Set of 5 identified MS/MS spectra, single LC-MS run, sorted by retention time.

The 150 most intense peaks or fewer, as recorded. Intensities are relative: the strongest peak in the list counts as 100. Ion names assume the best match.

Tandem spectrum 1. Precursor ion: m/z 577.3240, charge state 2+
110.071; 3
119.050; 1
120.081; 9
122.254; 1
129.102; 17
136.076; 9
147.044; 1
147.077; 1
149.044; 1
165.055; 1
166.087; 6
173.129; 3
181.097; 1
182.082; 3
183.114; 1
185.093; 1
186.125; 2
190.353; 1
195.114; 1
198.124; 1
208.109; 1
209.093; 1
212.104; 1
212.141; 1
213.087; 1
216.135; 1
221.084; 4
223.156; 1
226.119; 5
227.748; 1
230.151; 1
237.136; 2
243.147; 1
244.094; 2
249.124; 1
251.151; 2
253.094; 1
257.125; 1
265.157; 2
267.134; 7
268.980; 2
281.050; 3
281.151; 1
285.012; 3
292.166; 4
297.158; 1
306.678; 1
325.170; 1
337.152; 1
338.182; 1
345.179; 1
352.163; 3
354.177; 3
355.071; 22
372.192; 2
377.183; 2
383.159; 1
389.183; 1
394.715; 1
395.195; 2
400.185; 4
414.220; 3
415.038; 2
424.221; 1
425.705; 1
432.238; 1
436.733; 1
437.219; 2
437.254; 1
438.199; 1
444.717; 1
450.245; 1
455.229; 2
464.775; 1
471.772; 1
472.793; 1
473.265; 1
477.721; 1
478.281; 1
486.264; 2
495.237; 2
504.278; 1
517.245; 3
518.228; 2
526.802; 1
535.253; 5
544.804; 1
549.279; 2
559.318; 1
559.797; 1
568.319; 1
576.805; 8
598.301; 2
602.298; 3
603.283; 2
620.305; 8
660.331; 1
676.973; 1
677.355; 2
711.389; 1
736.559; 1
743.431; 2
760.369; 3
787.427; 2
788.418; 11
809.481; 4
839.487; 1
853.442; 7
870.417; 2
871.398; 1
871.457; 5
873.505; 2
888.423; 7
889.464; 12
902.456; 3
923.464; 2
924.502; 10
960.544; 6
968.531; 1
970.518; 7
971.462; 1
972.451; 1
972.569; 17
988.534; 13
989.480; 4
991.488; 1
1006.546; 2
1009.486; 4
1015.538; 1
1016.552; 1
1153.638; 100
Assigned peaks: 182.082 is y(1); 281.151 is y(2); 809.481 is y(6); 924.502 is y(7); 526.802 is y(8)++; 230.151 is b(2); 345.179 is b(3); 873.505 is b(7); 437.254 is b(7)++; 972.569 is b(8); 212.141 is b(2)-H2O; 306.678 is b(5)-NH3++; 478.281 is b(8)-NH3++; 568.319 is prec-H2O++; 136.076 is Imm-Y
Candidate sequences:
- TKDKRMLVY (90%)
Precursor error: +0.8 ppm; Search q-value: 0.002; Protein's organism: Homo sapiens
Probably co-isolated: YKDQPQQTF (2+), giving 166.087 is y(1); 267.134 is y(2); 292.166 is b(2); 395.195 is y(3); 535.253 is b(4); 620.305 is y(5); 760.369 is b(6); 888.423 is b(7); 989.480 is b(8); 991.488 is y(8)

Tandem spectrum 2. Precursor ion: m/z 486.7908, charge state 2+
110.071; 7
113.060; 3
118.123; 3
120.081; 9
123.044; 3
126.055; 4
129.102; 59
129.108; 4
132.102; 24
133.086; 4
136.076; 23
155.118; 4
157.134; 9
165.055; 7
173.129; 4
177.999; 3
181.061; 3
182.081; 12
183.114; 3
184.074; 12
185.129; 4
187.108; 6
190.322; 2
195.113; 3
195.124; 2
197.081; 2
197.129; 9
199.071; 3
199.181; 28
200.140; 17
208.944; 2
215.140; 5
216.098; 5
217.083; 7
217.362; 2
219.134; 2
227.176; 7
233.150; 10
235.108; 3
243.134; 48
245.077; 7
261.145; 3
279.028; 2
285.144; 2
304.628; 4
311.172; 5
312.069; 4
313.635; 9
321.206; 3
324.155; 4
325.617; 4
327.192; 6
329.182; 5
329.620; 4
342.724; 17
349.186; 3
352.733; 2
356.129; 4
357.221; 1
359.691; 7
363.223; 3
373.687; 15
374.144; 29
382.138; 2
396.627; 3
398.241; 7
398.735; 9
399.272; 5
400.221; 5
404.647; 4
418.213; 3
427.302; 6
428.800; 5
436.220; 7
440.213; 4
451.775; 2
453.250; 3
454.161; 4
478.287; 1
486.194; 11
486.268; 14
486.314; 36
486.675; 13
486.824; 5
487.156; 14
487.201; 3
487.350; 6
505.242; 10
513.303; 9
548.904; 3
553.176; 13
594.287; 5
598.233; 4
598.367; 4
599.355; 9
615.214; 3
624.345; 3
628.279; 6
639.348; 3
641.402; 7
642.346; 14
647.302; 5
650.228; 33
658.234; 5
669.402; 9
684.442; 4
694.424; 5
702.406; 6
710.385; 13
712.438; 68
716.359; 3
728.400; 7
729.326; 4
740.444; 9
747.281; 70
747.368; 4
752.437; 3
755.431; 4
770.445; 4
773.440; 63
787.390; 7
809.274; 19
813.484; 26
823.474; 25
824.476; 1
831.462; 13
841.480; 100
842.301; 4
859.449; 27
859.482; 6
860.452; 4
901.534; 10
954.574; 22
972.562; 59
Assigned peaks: 132.102 is y(1); 261.145 is y(2); 702.406 is y(6); 773.440 is y(7); 901.534 is y(8); 200.140 is b(2); 399.272 is b(4); 599.355 is b(6); 712.438 is b(7); 841.480 is b(8); 243.134 is y(2)-H2O; 755.431 is y(7)-H2O; 183.114 is b(2)-NH3; 694.424 is b(7)-H2O; 823.474 is b(8)-H2O; 684.442 is a(7); 813.484 is a(8); 311.172 is int. AKE-H2O; 329.182 is int. AKE; 400.221 is int. AKEA; 824.476 is b(8)-H2O isotope
Candidate sequences:
- AKAKEALEL (99%)
Precursor error: +2.0 ppm; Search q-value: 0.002; Protein's organism: Homo sapiens

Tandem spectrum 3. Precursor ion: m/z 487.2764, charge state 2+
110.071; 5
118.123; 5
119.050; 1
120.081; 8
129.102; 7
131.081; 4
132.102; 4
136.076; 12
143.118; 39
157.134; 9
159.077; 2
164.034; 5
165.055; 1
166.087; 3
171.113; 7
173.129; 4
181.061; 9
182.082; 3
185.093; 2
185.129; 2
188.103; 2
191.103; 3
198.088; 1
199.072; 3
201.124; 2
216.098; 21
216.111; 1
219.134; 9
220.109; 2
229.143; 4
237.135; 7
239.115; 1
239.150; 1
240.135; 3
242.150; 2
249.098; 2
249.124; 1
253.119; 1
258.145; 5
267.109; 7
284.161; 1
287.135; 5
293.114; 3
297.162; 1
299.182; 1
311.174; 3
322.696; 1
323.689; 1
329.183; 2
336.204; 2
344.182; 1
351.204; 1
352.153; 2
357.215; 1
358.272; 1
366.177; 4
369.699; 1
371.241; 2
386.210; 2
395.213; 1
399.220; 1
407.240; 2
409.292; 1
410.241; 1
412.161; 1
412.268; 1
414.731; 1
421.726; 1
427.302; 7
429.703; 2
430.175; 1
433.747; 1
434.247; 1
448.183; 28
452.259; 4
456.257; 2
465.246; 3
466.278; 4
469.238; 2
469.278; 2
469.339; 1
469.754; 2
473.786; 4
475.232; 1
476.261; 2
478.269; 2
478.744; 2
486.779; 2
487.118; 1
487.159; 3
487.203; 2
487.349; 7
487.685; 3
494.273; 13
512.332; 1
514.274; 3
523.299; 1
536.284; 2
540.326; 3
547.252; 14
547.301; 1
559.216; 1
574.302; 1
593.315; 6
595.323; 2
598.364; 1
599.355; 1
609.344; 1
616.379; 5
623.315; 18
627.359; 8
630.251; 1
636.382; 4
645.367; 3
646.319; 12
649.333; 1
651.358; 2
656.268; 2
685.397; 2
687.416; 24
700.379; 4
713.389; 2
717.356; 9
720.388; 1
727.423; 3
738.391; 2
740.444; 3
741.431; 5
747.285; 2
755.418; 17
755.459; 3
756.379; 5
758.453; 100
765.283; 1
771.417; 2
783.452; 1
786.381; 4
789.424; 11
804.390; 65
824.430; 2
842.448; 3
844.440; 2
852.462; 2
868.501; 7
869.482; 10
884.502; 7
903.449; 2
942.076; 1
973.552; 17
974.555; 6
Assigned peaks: 132.102 is y(1); 219.134 is y(2); 616.379 is y(5); 687.416 is y(6); 758.453 is y(7); 216.098 is b(2); 287.135 is b(3); 514.274 is b(5); 627.359 is b(6); 755.418 is b(7); 842.448 is b(8); 421.726 is b(8)++; 201.124 is y(2)-H2O; 329.183 is y(3)-H2O; 598.364 is y(5)-H2O; 599.355 is y(5)-NH3; 740.444 is y(7)-H2O; 741.431 is y(7)-NH3; 868.501 is y(8)-H2O; 869.482 is y(8)-NH3; 198.088 is b(2)-H2O; 199.072 is b(2)-NH3; 249.124 is b(5)-NH3++; 609.344 is b(6)-H2O; 738.391 is b(7)-NH3; 369.699 is b(7)-NH3++; 188.103 is a(2); 727.423 is a(7); 478.269 is prec-H2O++; 299.182 is int. AAR; 412.268 is int. AARL
Candidate sequences:
- SQAARLQSL (99%)
Precursor error: +3.1 ppm; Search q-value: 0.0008; Protein's organism: Homo sapiens
Probably co-isolated: AVSAVVHEY (2+), giving 171.113 is b(2); 182.082 is y(1); 258.145 is b(3); 448.183 is y(3); 547.252 is y(4); 646.319 is y(5); 717.356 is y(6); 804.390 is y(7)

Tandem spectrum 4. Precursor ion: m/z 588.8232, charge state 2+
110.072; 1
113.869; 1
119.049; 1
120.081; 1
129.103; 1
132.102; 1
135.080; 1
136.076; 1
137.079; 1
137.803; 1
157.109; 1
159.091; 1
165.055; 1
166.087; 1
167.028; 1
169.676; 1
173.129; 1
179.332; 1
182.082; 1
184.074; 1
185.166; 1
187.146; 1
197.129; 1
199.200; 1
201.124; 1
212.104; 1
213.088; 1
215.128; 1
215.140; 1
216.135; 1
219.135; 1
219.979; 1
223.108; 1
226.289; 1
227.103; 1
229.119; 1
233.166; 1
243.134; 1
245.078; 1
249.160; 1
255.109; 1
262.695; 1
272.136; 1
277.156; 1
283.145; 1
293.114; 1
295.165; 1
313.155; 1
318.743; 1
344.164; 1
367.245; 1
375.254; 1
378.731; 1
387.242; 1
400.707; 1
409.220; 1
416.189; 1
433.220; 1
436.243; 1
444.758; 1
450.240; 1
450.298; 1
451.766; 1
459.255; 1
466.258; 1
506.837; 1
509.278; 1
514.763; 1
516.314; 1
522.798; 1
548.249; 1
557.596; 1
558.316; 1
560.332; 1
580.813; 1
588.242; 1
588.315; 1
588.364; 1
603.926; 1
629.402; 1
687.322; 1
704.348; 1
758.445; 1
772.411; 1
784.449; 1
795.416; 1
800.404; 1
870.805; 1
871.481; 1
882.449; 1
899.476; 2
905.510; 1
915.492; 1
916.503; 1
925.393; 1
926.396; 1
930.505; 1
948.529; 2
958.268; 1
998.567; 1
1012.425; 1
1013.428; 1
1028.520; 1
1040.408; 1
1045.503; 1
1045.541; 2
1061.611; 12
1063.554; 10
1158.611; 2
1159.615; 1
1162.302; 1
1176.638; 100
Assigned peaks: 132.102 is y(1); 629.402 is y(5); 758.445 is y(6); 905.510 is y(7); 1061.611 is y(8); 272.136 is b(2); 548.249 is b(4); 704.348 is b(5); 409.220 is b(6)++; 916.503 is b(7); 1045.541 is b(8); 243.134 is y(2)-H2O; 522.798 is y(8)-NH3++; 255.109 is b(2)-NH3; 687.322 is b(5)-NH3; 344.164 is b(5)-NH3++; 800.404 is b(6)-NH3; 400.707 is b(6)-NH3++; 899.476 is b(7)-NH3; 450.240 is b(7)-NH3++; 1028.520 is b(8)-NH3; 514.763 is b(8)-NH3++; 1176.638 is prec; 120.081 is Imm-F
Candidate sequences:
- DRFERLVEL (90%)
Precursor error: +1.7 ppm; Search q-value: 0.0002; Protein's organism: Homo sapiens

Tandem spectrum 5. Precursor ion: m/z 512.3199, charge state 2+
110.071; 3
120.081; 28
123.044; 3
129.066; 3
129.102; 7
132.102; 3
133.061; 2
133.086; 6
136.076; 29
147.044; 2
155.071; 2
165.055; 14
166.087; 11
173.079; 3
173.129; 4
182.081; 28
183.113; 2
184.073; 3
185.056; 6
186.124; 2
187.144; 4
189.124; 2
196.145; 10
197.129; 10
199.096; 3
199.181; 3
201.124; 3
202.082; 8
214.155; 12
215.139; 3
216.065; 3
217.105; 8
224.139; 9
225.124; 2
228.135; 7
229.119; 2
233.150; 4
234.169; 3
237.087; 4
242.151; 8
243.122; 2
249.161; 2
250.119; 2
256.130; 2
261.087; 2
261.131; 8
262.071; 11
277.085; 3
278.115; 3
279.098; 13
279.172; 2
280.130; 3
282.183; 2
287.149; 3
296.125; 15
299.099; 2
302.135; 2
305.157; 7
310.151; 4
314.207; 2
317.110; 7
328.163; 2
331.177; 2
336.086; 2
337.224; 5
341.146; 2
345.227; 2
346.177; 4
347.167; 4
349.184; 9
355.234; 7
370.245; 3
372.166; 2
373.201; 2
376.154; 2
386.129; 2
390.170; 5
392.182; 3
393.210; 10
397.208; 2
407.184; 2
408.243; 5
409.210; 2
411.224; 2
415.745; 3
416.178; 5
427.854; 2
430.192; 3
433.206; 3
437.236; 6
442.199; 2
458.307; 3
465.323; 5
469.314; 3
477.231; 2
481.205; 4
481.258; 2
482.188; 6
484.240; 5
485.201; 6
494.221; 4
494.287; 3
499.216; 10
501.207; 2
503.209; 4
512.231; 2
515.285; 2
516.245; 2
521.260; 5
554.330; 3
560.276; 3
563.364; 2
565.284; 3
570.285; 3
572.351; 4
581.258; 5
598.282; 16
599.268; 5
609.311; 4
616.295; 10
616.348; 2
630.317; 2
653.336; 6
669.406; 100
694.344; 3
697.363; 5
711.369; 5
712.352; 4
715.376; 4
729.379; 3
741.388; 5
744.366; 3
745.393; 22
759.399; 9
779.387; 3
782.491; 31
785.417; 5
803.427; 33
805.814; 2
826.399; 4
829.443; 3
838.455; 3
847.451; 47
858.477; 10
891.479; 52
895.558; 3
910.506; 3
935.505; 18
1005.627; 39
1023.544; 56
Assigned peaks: 189.124 is y(2); 345.227 is y(3); 458.307 is y(4); 572.351 is y(5); 669.406 is y(6); 782.491 is y(7); 895.558 is y(8); 242.151 is b(2); 355.234 is b(3); 224.139 is b(2)-H2O; 225.124 is b(2)-NH3; 337.224 is b(3)-H2O; 214.155 is a(2)
Candidate sequences:
- QLLPNLRAV (99%)
Precursor error: +1.5 ppm; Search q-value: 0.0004; Protein's organism: Homo sapiens

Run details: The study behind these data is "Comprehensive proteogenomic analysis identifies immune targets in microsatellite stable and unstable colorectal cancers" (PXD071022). The specimen is from Homo sapiens. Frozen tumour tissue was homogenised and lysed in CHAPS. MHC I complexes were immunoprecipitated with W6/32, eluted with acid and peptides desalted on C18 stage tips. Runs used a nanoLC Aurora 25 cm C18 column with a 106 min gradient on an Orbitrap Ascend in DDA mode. Recorded for this sample: material: primary tumor tissue (colon); clinical group: colorectal adenocarcinoma; extract: HLA class I peptides (W6/32 immunoprecipitation). Data were acquired on peptides that had not been treated with a protease. The mass spectrometer used for acquisition was Orbitrap Ascend.